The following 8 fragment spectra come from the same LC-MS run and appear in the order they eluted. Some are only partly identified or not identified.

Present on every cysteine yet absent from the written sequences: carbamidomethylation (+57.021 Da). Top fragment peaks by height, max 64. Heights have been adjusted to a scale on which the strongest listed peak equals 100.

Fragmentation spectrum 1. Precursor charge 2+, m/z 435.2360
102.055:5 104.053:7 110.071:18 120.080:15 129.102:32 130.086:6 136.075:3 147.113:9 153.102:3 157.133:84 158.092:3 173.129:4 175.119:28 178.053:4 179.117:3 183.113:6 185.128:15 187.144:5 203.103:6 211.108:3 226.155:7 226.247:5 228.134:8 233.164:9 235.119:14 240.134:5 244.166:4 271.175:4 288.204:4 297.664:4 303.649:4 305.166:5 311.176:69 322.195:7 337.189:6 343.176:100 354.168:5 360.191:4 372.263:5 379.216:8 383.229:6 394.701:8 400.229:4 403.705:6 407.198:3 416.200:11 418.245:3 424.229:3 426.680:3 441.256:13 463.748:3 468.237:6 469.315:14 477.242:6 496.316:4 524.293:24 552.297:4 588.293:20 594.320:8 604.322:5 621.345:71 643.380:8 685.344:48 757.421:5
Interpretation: ALPM[Oxidation]H[Oxidation]IR
ID confidence: fairly high
Fragment assignments:
102.055 5 ?
104.053 7 imm(M)
110.071 18 imm(H)
120.080 15 ?
129.102 32 ?
130.086 6 ?
136.075 3 ?
147.113 9 ?
153.102 3 ?
157.133 84 a2
158.092 3 y1-NH3
173.129 4 ?
175.119 28 y1
178.053 4 ?
179.117 3 ?
183.113 6 ?
185.128 15 b2
187.144 5 ?
203.103 6 ?
211.108 3 ?
226.155 7 ?
226.247 5 ?
228.134 8 ?
233.164 9 ?
235.119 14 ?
240.134 5 ?
244.166 4 ?
271.175 4 y2-NH3
288.204 4 y2
297.664 4 ?
303.649 4 ?
305.166 5 ?
311.176 69 y5-CH4SO^2
322.195 7 ?
337.189 6 ?
343.176 100 y5^2
354.168 5 ?
360.191 4 ?
372.263 5 ?
379.216 8 ?
383.229 6 ?
394.701 8 ?
400.229 4 ?
403.705 6 ?
407.198 3 ?
416.200 11 ?
418.245 3 ?
424.229 3 y3-NH3
426.680 3 ?
441.256 13 y3
463.748 3 ?
468.237 6 ?
469.315 14 ?
477.242 6 ?
496.316 4 ?
524.293 24 y4-CH4SO
552.297 4 ?
588.293 20 y4
594.320 8 ?
604.322 5 ?
621.345 71 y5-CH4SO
643.380 8 ?
685.344 48 y5
757.421 5 ?

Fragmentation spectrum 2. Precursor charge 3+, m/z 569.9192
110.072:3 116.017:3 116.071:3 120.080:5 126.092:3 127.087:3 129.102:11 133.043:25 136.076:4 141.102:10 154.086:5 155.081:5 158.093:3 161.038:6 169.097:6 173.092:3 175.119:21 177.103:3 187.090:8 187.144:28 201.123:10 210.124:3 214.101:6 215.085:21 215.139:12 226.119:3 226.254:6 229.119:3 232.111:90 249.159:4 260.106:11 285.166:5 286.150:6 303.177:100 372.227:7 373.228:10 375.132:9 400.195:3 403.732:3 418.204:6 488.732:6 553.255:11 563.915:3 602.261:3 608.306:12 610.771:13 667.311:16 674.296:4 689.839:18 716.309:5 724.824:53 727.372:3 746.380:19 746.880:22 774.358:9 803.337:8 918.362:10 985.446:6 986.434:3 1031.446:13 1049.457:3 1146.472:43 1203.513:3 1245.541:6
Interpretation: CVDIDECRELN[Deamidated]QR
ID confidence: high
Fragment assignments:
110.072 3 ?
116.017 3 ?
116.071 3 ?
120.080 5 ?
126.092 3 ?
127.087 3 ?
129.102 11 ?
133.043 25 a1
136.076 4 ?
141.102 10 ?
154.086 5 ?
155.081 5 ?
158.093 3 y1-NH3
161.038 6 ?
169.097 6 ?
173.092 3 ?
175.119 21 y1
177.103 3 ?
187.090 8 ?
187.144 28 ?
201.123 10 internal DI-CO
210.124 3 ?
214.101 6 ?
215.085 21 ?
215.139 12 ?
226.119 3 ?
226.254 6 ?
229.119 3 internal DI
232.111 90 a2
249.159 4 ?
260.106 11 b2
285.166 5 y2-H2O
286.150 6 y2-NH3
303.177 100 y2
372.227 7 ?
373.228 10 ?
375.132 9 b3
400.195 3 y3-H2O
403.732 3 ?
418.204 6 y3
488.732 6 y7^2
553.255 11 y8^2
563.915 3 p-H2O^3
602.261 3 y9-NH3^2
608.306 12 ?
610.771 13 y9^2
667.311 16 y10^2
674.296 4 ?
689.839 18 ?
716.309 5 y11-NH3^2
724.824 53 y11^2
727.372 3 ?
746.380 19 ?
746.880 22 ?
774.358 9 y12^2
803.337 8 ?
918.362 10 ?
985.446 6 ?
986.434 3 ?
1031.446 13 ?
1049.457 3 ?
1146.472 43 ?
1203.513 3 y9-NH3
1245.541 6 ?

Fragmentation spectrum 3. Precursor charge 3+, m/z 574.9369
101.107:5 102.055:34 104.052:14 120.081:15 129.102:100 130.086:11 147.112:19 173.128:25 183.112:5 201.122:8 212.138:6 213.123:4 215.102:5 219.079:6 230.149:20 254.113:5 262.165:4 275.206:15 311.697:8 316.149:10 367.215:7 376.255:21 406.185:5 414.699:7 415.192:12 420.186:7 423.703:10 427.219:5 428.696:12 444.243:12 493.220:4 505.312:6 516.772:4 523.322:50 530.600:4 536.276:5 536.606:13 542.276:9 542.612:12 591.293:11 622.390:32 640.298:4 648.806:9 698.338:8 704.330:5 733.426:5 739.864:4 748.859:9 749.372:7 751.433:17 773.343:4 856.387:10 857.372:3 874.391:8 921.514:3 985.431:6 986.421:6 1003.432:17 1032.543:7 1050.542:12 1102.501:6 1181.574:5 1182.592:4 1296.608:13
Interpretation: KTVDMES[Phospho]TEVFTKK
ID confidence: medium
Competing matches: KTVDMEST[Phospho]EVFTKK - very low
The peaks do not settle the modification site.
Fragment assignments for the leading candidate:
101.107 5 a1
102.055 34 imm(E)
104.052 14 imm(M)
120.081 15 imm(F)
129.102 100 y1-H2O
130.086 11 y1-NH3
147.112 19 y1
173.128 25 internal TV-CO
183.112 5 internal TV-H2O
201.122 8 internal TV
212.138 6 b2-H2O
213.123 4 b2-NH3
215.102 5 internal VD
219.079 6 ?
230.149 20 b2
254.113 5 ?
262.165 4 y4^2
275.206 15 y2
311.697 8 y5^2
316.149 10 internal TVD
367.215 7 y6-H2O^2
376.255 21 y3
406.185 5 ?
414.699 7 ?
415.192 12 ?
420.186 7 ?
423.703 10 ?
427.219 5 b4-NH3
428.696 12 ?
444.243 12 b4
493.220 4 ?
505.312 6 y4-H2O
516.772 4 ?
523.322 50 y4
530.600 4 ?
536.276 5 ?
536.606 13 ?
542.276 9 p-H3PO4^3
542.612 12 p-H3PO4^3 13C
591.293 11 y10-H3PO4^2
622.390 32 y5
640.298 4 ?
648.806 9 y11-H3PO4^2
698.338 8 y12-H3PO4^2
704.330 5 b6
733.426 5 y6-H2O
739.864 4 b13-H3PO4^2
748.859 9 y13-H3PO4^2
749.372 7 ?
751.433 17 y6
773.343 4 b7-H3PO4
856.387 10 ?
857.372 3 ?
874.391 8 b8-H3PO4
921.514 3 ?
985.431 6 ?
986.421 6 ?
1003.432 17 b9-H3PO4
1032.543 7 ?
1050.542 12 y9-H3PO4
1102.501 6 b10-H3PO4
1181.574 5 y10-H3PO4
1182.592 4 ?
1296.608 13 y11-H3PO4

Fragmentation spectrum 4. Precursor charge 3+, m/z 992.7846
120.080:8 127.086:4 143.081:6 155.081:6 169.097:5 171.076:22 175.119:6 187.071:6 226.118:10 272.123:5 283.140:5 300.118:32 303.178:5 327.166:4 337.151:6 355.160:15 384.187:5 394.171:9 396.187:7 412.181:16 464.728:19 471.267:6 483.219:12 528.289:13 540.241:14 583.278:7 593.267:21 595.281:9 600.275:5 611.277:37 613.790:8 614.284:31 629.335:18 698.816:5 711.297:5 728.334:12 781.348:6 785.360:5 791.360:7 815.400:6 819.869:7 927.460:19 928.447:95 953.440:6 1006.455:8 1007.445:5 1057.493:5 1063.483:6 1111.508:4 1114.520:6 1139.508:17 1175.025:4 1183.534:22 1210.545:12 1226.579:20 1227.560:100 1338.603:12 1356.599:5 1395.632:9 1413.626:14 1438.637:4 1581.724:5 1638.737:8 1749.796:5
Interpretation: GPPGAAGAPGPQGFQGPAGEPGEPGQT[Phospho]GPAGAR picked at isotope +1
ID confidence: low
Fragment assignments:
120.080 8 imm(F)
127.086 4 a2
143.081 6 ?
155.081 6 b2
169.097 5 ?
171.076 22 ?
175.119 6 y1
187.071 6 ?
226.118 10 ?
272.123 5 ?
283.140 5 ?
300.118 32 ?
303.178 5 y3
327.166 4 ?
337.151 6 ?
355.160 15 ?
384.187 5 ?
394.171 9 ?
396.187 7 ?
412.181 16 ?
464.728 19 ?
471.267 6 y5
483.219 12 ?
528.289 13 y6
540.241 14 ?
583.278 7 ?
593.267 21 ?
595.281 9 ?
600.275 5 ?
611.277 37 ?
613.790 8 ?
614.284 31 ?
629.335 18 ?
698.816 5 ?
711.297 5 ?
728.334 12 ?
781.348 6 ?
785.360 5 ?
791.360 7 ?
815.400 6 ?
819.869 7 ?
927.460 19 ?
928.447 95 ?
953.440 6 ?
1006.455 8 ?
1007.445 5 ?
1057.493 5 ?
1063.483 6 ?
1111.508 4 ?
1114.520 6 ?
1139.508 17 ?
1175.025 4 ?
1183.534 22 ?
1210.545 12 ?
1226.579 20 ?
1227.560 100 ?
1338.603 12 ?
1356.599 5 ?
1395.632 9 ?
1413.626 14 ?
1438.637 4 ?
1581.724 5 ?
1638.737 8 ?
1749.796 5 ?

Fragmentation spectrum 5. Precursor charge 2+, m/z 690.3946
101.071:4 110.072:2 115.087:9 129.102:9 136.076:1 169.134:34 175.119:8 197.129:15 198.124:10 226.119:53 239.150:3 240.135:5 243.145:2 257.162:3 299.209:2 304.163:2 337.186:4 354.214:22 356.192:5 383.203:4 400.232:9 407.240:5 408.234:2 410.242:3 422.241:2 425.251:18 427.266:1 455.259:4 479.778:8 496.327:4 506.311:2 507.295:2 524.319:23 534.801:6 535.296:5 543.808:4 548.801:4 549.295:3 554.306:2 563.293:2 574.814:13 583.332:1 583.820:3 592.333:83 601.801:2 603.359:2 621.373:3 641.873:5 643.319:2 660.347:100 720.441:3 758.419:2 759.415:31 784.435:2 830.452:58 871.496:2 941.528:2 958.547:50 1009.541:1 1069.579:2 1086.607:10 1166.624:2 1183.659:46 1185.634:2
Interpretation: PVPQKAVPYPQR
ID confidence: high
Fragment assignments:
101.071 4 imm(Q)
110.072 2 ?
115.087 9 ?
129.102 9 ?
136.076 1 imm(Y)
169.134 34 a2
175.119 8 y1
197.129 15 b2
198.124 10 internal PQ-CO
226.119 53 internal PQ
239.150 3 ?
240.135 5 ?
243.145 2 ?
257.162 3 internal QK
299.209 2 internal KAV
304.163 2 ?
337.186 4 ?
354.214 22 internal PQK
356.192 5 ?
383.203 4 y3-NH3
400.232 9 y3
407.240 5 ?
408.234 2 ?
410.242 3 ?
422.241 2 b4
425.251 18 internal PQKA
427.266 1 internal QKAV
455.259 4 ?
479.778 8 y8^2
496.327 4 ?
506.311 2 ?
507.295 2 ?
524.319 23 internal PQKAV
534.801 6 ?
535.296 5 y9-NH3^2
543.808 4 y9^2
548.801 4 ?
549.295 3 ?
554.306 2 ?
563.293 2 y4
574.814 13 ?
583.332 1 ?
583.820 3 y10-NH3^2
592.333 83 y10^2
601.801 2 ?
603.359 2 b6-H2O
621.373 3 b6
641.873 5 y11^2
643.319 2 y5-NH3
660.347 100 y5
720.441 3 b7
758.419 2 ?
759.415 31 y6
784.435 2 ?
830.452 58 y7
871.496 2 ?
941.528 2 y8-NH3
958.547 50 y8
1009.541 1 ?
1069.579 2 y9-NH3
1086.607 10 y9
1166.624 2 y10-NH3
1183.659 46 y10
1185.634 2 ?

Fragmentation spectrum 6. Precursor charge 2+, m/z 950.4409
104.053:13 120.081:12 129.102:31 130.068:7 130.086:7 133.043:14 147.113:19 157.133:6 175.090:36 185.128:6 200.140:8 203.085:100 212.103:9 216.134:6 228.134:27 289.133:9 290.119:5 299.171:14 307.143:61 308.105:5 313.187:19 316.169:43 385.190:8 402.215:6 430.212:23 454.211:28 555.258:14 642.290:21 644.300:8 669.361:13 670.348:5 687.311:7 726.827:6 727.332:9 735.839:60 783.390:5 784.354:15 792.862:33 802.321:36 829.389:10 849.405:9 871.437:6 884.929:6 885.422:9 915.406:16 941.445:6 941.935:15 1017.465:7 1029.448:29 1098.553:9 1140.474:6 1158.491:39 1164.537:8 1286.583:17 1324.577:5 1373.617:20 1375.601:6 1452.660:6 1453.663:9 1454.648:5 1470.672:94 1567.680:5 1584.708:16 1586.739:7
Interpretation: MAINPSKENLCSTFCK
ID confidence: high
Fragment assignments:
104.053 13 imm(M)
120.081 12 imm(F)
129.102 31 y1-H2O
130.068 7 ?
130.086 7 y1-NH3
133.043 14 imm(C(cam))
147.113 19 y1
157.133 6 internal AI-CO
175.090 36 a2
185.128 6 internal AI
200.140 8 internal IN-CO
203.085 100 b2
212.103 9 internal NP
216.134 6 internal SK
228.134 27 internal IN
289.133 9 y2-H2O
290.119 5 y2-NH3
299.171 14 internal AIN
307.143 61 y2
308.105 5 internal FC
313.187 19 internal PSK
316.169 43 b3
385.190 8 ?
402.215 6 a4
430.212 23 b4
454.211 28 y3
555.258 14 y4
642.290 21 y5
644.300 8 ?
669.361 13 internal PSKENL
670.348 5 ?
687.311 7 y11^2
726.827 6 y12-H2O^2
727.332 9 y12-NH3^2
735.839 60 y12^2
783.390 5 ?
784.354 15 y13-NH3^2
792.862 33 y13^2
802.321 36 y6
829.389 10 ?
849.405 9 y14^2
871.437 6 b8
884.929 6 y15^2
885.422 9 ?
915.406 16 y7
941.445 6 ?
941.935 15 p-NH3^2
1017.465 7 ?
1029.448 29 y8
1098.553 9 b10
1140.474 6 y9-H2O
1158.491 39 y9
1164.537 8 ?
1286.583 17 y10
1324.577 5 ?
1373.617 20 y11
1375.601 6 ?
1452.660 6 y12-H2O
1453.663 9 y12-H2O 13C
1454.648 5 ?
1470.672 94 y12
1567.680 5 y13-NH3
1584.708 16 y13
1586.739 7 ?

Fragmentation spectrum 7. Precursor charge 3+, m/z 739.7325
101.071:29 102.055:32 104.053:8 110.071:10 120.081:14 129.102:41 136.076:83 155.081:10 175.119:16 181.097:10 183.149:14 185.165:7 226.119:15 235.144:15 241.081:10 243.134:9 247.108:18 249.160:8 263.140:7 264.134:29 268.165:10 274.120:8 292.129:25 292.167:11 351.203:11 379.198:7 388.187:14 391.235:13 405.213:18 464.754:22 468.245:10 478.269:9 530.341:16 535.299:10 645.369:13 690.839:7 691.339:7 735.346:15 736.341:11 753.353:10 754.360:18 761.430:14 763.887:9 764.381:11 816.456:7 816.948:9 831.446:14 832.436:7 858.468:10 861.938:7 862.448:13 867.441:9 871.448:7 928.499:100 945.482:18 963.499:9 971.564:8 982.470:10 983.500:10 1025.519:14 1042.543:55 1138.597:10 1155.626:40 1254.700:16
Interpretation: QYLYQGPIVLNPWDQVKR
ID confidence: high
Fragment assignments:
101.071 29 a1
102.055 32 ?
104.053 8 ?
110.071 10 ?
120.081 14 ?
129.102 41 ?
136.076 83 imm(Y)
155.081 10 internal GP
175.119 16 y1
181.097 10 ?
183.149 14 ?
185.165 7 ?
226.119 15 ?
235.144 15 ?
241.081 10 ?
243.134 9 ?
247.108 18 ?
249.160 8 ?
263.140 7 ?
264.134 29 a2
268.165 10 internal GPI
274.120 8 b2-H2O
292.129 25 b2
292.167 11 ?
351.203 11 ?
379.198 7 ?
388.187 14 b3-NH3
391.235 13 ?
405.213 18 b3
464.754 22 y7^2
468.245 10 ?
478.269 9 ?
530.341 16 y4
535.299 10 ?
645.369 13 y5
690.839 7 ?
691.339 7 ?
735.346 15 b6-H2O
736.341 11 ?
753.353 10 b6
754.360 18 ?
761.430 14 y13^2
763.887 9 ?
764.381 11 ?
816.456 7 y14-H2O^2
816.948 9 y14-NH3^2
831.446 14 y6
832.436 7 ?
858.468 10 ?
861.938 7 ?
862.448 13 ?
867.441 9 ?
871.448 7 ?
928.499 100 y7
945.482 18 b8-H2O
963.499 9 b8
971.564 8 ?
982.470 10 ?
983.500 10 ?
1025.519 14 y8-NH3
1042.543 55 y8
1138.597 10 y9-NH3
1155.626 40 y9
1254.700 16 y10

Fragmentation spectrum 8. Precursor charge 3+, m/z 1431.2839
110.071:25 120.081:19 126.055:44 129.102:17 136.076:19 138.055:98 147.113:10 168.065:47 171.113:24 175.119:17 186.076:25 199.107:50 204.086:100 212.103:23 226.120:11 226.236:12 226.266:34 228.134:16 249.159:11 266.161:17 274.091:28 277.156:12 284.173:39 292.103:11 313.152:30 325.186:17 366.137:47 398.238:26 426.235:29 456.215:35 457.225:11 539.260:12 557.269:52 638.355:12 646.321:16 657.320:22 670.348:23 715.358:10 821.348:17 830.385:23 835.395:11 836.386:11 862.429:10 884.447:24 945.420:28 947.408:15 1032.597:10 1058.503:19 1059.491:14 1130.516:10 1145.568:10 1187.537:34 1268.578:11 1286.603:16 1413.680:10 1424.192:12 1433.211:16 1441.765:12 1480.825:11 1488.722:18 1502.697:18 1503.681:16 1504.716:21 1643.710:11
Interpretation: PNLGYS[Phospho]FETNSGNPFHYFSYGVACSEVEIDCLTGDHK
ID confidence: very low
Competing matches: PNLGYSFETNS[Phospho]GNPFHYFSYGVACSEVEIDCLTGDHK - very low; PNLGYSFETNSGNPFHYFS[Phospho]YGVACSEVEIDCLTGDHK - very low; PNLGYSFET[Phospho]NSGNPFHYFSYGVACSEVEIDCLTGDHK - very low
The peaks do not settle the modification site.
Fragment assignments for the leading candidate:
110.071 25 imm(H)
120.081 19 imm(F)
126.055 44 ?
129.102 17 y1-H2O
136.076 19 imm(Y)
138.055 98 ?
147.113 10 y1
168.065 47 ?
171.113 24 ?
175.119 17 ?
186.076 25 ?
199.107 50 ?
204.086 100 ?
212.103 23 b2
226.120 11 ?
226.236 12 ?
226.266 34 ?
228.134 16 internal GVA
249.159 11 ?
266.161 17 y2-H2O
274.091 28 ?
277.156 12 ?
284.173 39 y2
292.103 11 ?
313.152 30 ?
325.186 17 b3
366.137 47 ?
398.238 26 ?
426.235 29 ?
456.215 35 y4
457.225 11 ?
539.260 12 y5-H2O
557.269 52 y5
638.355 12 ?
646.321 16 ?
657.320 22 ?
670.348 23 y6
715.358 10 ?
821.348 17 ?
830.385 23 y7
835.395 11 ?
836.386 11 ?
862.429 10 ?
884.447 24 ?
945.420 28 y8
947.408 15 ?
1032.597 10 ?
1058.503 19 y9
1059.491 14 ?
1130.516 10 ?
1145.568 10 ?
1187.537 34 y10
1268.578 11 y11-H2O
1286.603 16 y11
1413.680 10 ?
1424.192 12 ?
1433.211 16 ?
1441.765 12 ?
1480.825 11 ?
1488.722 18 ?
1502.697 18 y13
1503.681 16 ?
1504.716 21 ?
1643.710 11 y29-H2O^2

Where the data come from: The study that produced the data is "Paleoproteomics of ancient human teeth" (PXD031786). Origin (species): Homo sapiens. Conditions of this sample: material: ancient tooth. Proteins were cut into peptides with trypsin. Measured on Orbitrap Exploris 480.